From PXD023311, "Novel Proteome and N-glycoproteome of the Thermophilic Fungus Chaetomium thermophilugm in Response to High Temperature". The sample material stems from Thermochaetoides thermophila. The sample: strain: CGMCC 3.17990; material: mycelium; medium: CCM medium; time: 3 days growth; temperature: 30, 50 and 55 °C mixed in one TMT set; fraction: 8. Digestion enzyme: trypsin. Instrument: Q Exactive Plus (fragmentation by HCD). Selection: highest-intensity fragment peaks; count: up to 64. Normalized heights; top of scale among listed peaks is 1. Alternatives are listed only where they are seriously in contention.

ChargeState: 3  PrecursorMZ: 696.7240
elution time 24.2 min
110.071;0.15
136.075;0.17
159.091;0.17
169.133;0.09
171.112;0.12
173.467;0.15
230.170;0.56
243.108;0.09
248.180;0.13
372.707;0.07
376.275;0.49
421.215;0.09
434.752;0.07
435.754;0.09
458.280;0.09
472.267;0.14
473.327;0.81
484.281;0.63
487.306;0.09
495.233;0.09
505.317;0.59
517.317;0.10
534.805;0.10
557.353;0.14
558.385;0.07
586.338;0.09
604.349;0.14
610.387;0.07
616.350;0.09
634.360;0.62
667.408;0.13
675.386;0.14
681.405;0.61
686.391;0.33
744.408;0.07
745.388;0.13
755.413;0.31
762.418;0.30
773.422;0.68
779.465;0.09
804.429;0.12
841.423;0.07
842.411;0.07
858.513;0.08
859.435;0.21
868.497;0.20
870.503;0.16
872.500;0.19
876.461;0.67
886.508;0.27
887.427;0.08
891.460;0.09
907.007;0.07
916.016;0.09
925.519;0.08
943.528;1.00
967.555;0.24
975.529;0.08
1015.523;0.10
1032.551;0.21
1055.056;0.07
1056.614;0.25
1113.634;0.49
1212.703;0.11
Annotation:
m/z 171.112: int IG
m/z 230.170: intact tag
m/z 243.108: int NQ
m/z 372.707: y4-H2O++
m/z 376.275: y1+
m/z 458.280: b2+
m/z 487.306: y2-H2O+
m/z 505.317: y2+
m/z 557.353: b3+
m/z 616.350: y3-H2O+
m/z 634.360: y3+
m/z 686.391: b4+
m/z 744.408: y4-H2O+
m/z 745.388: y4-NH3+
m/z 755.413: b5-H2O+
m/z 762.418: y4+
m/z 773.422: b5+
m/z 858.513: a6+
m/z 859.435: y5-NH3+
m/z 868.497: b6-H2O+
m/z 876.461: y5+
m/z 886.508: b6+
m/z 925.519: b7-H2O+
m/z 943.528: b7+
m/z 975.529: y6+
m/z 1015.523: y7-NH3+
m/z 1032.551: y7+
m/z 1056.614: b8+
m/z 1113.634: b9+
m/z 1212.703: b10+
Top candidate: (+229.16)-VEVESIGLGVNQEEK(+229.16)
Estimated probability: 99%
Modified residues: a TMT 6/10/11-plex tag on the N-terminus and a TMT 6/10/11-plex tag on K15
Monoisotopic mass: 2087.1516 Da
Mass error: -0.7 ppm
Explained intensity: 60%
Bonds covered: 13 of 14
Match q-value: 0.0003
Source protein: Cleavage and polyadenylation specificity factor subunit 2 (CTHT_0017020, G0S2F2)
Residues: 961-975
Species: Chaetomium thermophilum
Residues the ladder does not order: V1-E2